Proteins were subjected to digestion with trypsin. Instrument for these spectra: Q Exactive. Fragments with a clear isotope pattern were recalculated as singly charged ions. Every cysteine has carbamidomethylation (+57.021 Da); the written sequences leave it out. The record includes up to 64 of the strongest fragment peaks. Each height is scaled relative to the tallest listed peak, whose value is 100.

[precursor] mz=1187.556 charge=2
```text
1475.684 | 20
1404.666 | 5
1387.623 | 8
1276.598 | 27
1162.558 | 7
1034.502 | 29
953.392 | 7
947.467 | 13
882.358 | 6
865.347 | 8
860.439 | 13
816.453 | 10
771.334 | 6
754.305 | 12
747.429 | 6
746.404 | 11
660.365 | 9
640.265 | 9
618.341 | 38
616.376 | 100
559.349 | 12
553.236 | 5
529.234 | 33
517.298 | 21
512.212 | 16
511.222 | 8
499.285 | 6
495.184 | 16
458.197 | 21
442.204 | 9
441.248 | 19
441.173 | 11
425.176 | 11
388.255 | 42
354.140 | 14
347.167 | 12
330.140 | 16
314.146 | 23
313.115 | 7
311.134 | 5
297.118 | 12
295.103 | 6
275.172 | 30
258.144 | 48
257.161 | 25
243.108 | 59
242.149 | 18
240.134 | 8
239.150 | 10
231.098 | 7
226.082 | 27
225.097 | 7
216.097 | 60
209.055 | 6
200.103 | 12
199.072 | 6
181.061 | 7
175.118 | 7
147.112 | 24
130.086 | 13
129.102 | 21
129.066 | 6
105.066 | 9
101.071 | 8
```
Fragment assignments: 147.112 -> y1+ +K; 275.172 -> y2+ +Q; 388.255 -> y3+ +I; 517.298 -> y4+ +E; 618.341 -> y5+ +T; 746.404 -> y6+ +Q; 860.439 -> y7+ +N; 947.467 -> y8+ +S; 1034.502 -> y9+ +S; 1162.558 -> y10+ +Q; 1276.598 -> y11+ +N; 1404.666 -> y12+ +Q; 1475.684 -> y13+ +A; 216.097 -> b2+ +SQ; 330.140 -> b3+ +N; 458.197 -> b4+ +Q; 529.234 -> b5+ +A; 771.334 -> b7+ +QN; 129.102 -> y1-H2O+; 130.086 -> y1-NH3+; 257.161 -> y2-H2O+; 258.144 -> y2-NH3+; 499.285 -> y4-H2O+; 1387.623 -> y12-NH3+; 199.072 -> b2-NH3+; 313.115 -> b3-NH3+; 441.173 -> b4-NH3+; 511.222 -> b5-H2O+; 512.212 -> b5-NH3+; 640.265 -> b6-NH3+; 754.305 -> b7-NH3+; 882.358 -> b8-NH3+; 953.392 -> b9-NH3+; 200.103 -> int(QA); 231.098 -> int(TE); 242.149 -> int(IQ); 243.108 -> int(QN); 314.146 -> int(NQA); 442.204 -> int(QNQA); 101.071 -> imm Q
Best hit: SQNQAQNQAQNQSSNQTEIQK
Estimated confidence: 99%
PTMs: none
Theoretical neutral mass: 2373.0905 Da
Backbone bonds with an ion: 18 of 20
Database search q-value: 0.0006
Measured neutral mass: 2373.097 Da
Residues the ladder does not order: S1-Q2, Q6-N7